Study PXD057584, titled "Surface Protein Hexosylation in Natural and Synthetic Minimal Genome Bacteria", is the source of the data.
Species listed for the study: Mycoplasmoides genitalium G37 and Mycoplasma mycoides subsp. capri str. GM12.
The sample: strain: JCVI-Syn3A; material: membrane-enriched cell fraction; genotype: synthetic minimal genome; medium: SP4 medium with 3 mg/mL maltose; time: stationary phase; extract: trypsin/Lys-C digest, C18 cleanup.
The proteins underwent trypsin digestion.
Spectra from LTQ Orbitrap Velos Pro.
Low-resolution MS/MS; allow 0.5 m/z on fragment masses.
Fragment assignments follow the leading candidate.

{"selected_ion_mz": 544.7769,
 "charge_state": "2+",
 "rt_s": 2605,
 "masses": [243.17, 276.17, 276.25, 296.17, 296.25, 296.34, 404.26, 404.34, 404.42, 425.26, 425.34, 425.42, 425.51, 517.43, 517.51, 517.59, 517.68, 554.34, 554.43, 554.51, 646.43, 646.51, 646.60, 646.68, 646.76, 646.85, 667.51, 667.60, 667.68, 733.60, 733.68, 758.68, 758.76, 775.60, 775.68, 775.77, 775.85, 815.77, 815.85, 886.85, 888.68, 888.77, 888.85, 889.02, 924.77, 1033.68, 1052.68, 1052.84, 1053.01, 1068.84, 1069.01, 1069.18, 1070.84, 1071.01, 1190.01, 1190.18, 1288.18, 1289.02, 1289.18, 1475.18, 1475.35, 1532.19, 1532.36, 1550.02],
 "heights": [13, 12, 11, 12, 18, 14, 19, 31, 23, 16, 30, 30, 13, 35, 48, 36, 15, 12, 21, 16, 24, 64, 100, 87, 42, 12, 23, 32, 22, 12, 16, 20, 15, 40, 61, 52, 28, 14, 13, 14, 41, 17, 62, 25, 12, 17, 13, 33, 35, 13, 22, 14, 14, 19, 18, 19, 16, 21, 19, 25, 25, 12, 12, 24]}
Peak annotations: 276.17: y2 +EK; 404.34: y3 +Q; 517.51: y4 +L; 646.60: y5 +E; 775.68: y6 +E; 888.85: y7 +L; 296.25: b3-H2O; 425.34: b4-H2O; 554.43: b5-H2O; 667.60: b6-H2O; 924.77: b8-H2O
Sequence: EALEELQEK, probability 90%
Chemical formula: C46H77N11O19 | Calculated monoisotopic mass: 1087.5397 Da | Share of listed intensity explained: 26% | Backbone bonds with an ion: 6 of 8 | Residues whose order the peaks leave open: E1-A2, E8-K9